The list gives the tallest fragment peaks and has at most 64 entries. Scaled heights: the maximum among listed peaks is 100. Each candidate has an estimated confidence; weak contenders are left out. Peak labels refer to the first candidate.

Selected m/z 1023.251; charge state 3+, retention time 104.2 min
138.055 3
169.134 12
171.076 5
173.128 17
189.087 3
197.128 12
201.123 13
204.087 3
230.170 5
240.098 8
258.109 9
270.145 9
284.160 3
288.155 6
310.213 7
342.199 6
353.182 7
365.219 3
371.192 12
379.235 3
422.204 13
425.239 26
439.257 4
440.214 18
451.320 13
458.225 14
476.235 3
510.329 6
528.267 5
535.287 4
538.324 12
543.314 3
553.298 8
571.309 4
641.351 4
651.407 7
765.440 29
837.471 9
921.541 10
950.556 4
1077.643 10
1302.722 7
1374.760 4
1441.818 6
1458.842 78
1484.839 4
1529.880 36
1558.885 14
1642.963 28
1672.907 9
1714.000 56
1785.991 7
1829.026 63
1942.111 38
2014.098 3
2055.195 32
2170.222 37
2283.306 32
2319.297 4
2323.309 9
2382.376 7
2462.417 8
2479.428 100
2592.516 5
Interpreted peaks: {"y1": 451.320, "y5": 921.541, "y6": 1077.643, "y10": 1458.842, "y11": 1529.880, "y11++": 765.440, "y12": 1642.963, "y13": 1714.000, "y14": 1829.026, "y15": 1942.111, "y16": 2055.195, "y17": 2170.222, "y18": 2283.306, "y19": 2382.376, "y20": 2479.428, "y21": 2592.516, "b2": 201.123, "b3": 288.155, "b5": 476.235, "y10-NH3": 1441.818, "y20-NH3": 2462.417, "b3-H2O": 270.145, "b4-H2O": 371.192, "b5-H2O": 458.225, "b6-H2O": 571.309, "a2": 173.128, "internal-PV-CO": 169.134, "internal-ST-H2O": 171.076, "internal-ST": 189.087, "internal-PV": 197.128, "internal-LPV": 310.213, "internal-LDL": 342.199, "internal-PVLD": 425.239, "internal-PVLDL": 538.324, "internal-PVLDLI": 651.407}
Candidate peptides:
* SISTSLPVLDLIDAIAPNAVRPEMIK(tmtpro)	very high
Modified residues: a TMTpro tag on K26
Elemental formula: C131[13C]7H236N32[15N]2O41S
Calculated monoisotopic mass: 3066.7323 Da
Residues whose order the peaks leave open: S1-I2, T4-S5, P17-V20, P22-I25

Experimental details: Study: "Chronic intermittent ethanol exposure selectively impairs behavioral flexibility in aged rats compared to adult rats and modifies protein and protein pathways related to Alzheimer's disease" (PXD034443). The sample is from Rattus norvegicus. Experimental condition: material: hippocampus; time: young adult (8 weeks old at start); tmt mix: ethanol gavage and water gavage rats; fraction: 15. The digestion used trypsin. Acquisition instrument: Q Exactive HF.